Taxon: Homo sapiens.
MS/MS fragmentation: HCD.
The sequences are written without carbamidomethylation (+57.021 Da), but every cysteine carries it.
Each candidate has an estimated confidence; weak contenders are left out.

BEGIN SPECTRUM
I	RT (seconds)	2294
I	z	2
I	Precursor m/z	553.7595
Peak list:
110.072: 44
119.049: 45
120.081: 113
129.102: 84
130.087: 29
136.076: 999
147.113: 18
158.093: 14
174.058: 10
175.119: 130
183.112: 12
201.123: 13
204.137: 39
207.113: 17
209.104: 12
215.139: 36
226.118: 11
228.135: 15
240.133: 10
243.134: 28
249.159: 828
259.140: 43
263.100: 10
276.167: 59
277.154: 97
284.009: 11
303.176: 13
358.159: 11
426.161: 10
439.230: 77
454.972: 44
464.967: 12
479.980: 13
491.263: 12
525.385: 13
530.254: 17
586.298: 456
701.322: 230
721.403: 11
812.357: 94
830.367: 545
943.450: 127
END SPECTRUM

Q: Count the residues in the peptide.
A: Number of residues: 8.

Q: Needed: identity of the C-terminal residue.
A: Residue: arginine (R).

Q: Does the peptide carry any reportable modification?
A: No, nothing to report.

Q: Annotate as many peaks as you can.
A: 136.076 (Imm-Y), 249.159 (a2), 830.367 (y6), 586.298 (y4), 701.322 (y5), 175.119 (y1), 943.450 (y7), 120.081 (Imm-F), 277.154 (b2), 812.357 (y6-H2O), 439.230 (y3), 276.167 (y2), 215.139 (internal LE-CO), 243.134 (internal LE), 158.093 (y1-NH3), 358.159 (internal LED), 263.100 (internal DF)

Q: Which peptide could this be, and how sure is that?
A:
1. YLEDFYTR (very strong)

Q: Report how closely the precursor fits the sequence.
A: Error -3.2 ppm vs. calculated m/z 553.7613.

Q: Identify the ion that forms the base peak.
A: The annotation at m/z 136.076 is Imm-Y, which stands for the immonium ion of tyrosine.